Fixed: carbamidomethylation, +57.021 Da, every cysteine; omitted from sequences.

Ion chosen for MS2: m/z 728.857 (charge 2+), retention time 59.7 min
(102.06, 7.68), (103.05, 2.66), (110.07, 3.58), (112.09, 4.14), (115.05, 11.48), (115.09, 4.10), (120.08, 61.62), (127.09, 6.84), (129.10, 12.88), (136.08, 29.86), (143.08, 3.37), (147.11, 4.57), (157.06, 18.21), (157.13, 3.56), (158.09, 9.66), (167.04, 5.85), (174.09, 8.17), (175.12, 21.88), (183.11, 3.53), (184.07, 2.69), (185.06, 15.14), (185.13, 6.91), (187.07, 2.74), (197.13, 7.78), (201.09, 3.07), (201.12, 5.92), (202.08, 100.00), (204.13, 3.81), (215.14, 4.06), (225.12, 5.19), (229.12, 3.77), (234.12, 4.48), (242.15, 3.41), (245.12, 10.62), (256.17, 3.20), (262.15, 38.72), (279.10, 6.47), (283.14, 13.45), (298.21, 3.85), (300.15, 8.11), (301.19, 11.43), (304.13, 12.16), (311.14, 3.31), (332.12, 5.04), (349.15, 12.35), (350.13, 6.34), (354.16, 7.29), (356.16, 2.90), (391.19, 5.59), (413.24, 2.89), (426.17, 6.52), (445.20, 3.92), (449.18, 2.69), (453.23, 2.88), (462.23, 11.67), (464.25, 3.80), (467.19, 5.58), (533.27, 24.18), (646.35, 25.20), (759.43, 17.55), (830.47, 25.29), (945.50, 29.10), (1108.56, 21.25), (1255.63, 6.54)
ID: SNFYDALLAAESR [firm, 99%]
Mods: none; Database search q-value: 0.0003; Precursor neutral mass: 1455.699 Da; Order taken from the database: S1-N2
Fragment assignments:
- 102.06: imm(E)
- 112.09: imm(R-NH3)
- 115.09: internal AA-CO
- 120.08: imm(F)
- 136.08: imm(Y)
- 143.08: internal AA
- 157.13: internal AL-CO
- 158.09: y1-NH3
- 174.09: a2
- 175.12: y1
- 184.07: b2-H2O
- 185.06: b2-NH3
- 185.13: internal AL
- 187.07: internal DA
- 201.09: internal AE
- 202.08: b2
- 245.12: y2-NH3
- 256.17: internal LAA
- 262.15: y2
- 279.10: internal YD
- 283.14: internal FY-CO
- 298.21: internal ALL
- 300.15: internal DAL
- 311.14: internal FY
- 332.12: b3-NH3
- 349.15: b3
- 350.13: internal YDA
- 391.19: y3
- 413.24: internal DALL
- 426.17: internal FYD
- 445.20: y4-NH3
- 462.23: y4
- 464.25: y9-H2O++
- 533.27: y5
- 646.35: y6
- 759.43: y7
- 830.47: y8
- 945.50: y9
- 1108.56: y10
- 1255.63: y11

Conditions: The digestion used trypsin. For these spectra the fragmentation method was HCD.